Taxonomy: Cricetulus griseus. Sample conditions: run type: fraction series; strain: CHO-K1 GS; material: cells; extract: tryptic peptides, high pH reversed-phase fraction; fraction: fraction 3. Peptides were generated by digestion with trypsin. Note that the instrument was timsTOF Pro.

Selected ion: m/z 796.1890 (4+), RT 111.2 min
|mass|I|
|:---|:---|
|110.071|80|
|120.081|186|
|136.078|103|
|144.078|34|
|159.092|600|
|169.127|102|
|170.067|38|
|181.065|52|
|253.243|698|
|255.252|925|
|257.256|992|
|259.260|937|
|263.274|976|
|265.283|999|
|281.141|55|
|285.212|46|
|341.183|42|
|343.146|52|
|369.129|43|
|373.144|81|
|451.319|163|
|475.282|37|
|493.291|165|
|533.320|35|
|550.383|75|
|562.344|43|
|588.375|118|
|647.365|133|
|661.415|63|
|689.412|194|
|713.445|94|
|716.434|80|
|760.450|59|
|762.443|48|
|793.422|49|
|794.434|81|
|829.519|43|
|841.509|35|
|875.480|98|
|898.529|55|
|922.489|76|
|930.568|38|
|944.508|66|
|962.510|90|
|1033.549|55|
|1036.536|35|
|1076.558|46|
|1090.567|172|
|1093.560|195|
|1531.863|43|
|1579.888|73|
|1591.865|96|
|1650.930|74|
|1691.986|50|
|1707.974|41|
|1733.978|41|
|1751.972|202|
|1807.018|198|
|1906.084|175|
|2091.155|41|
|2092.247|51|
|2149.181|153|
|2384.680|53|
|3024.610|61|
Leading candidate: [TMTpro]-TSPVADSAGWVDVDK[TMTpro]DTLQHK[TMTpro]
Confidence in the match: 99%
Mods: a TMTpro tag on the N-terminus, a TMTpro tag on K15 and a TMTpro tag on K21; Bond coverage: 15 of 20; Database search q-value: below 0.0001; Neutral mass: 3180.727 Da; Stretches of unproven order: T1-S2, P3-V4, V13-D16
Interpreted peaks:
imm(W)	159.092
y10	1807.018
b4	689.412
y11	1906.084
b9	1090.567
b2	493.291
y1	451.319
y13	2149.181
y2	588.375
b6	875.480
b7	962.510
y3	716.434
imm(H)	110.071
b7-H2O	944.508
a4	661.415
b5	760.450
b8	1033.549
y9	1691.986
a3	562.344
y4	829.519
y5	930.568
b2-H2O	475.282